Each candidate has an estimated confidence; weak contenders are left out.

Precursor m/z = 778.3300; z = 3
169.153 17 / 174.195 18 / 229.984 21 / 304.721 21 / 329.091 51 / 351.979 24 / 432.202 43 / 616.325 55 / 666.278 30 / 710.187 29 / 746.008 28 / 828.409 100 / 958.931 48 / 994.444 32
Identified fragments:
329.091,b3-H2O
432.202,y3
616.325,y5
828.409,y7
Peptide candidates:
1) EC[+57.0215]GAGDSNDDLEKNPDALPC[+57.0215]R, about even
Neutral mass: 2331.968 Da

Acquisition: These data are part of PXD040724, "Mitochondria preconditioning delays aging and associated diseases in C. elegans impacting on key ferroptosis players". The biological source of the sample is Caenorhabditis elegans. Sample details: material: whole worms; extract: tryptic digest of worm lysate. The peptides come from proteins digested with trypsin. The experiment used Q Exactive as its mass spectrometer.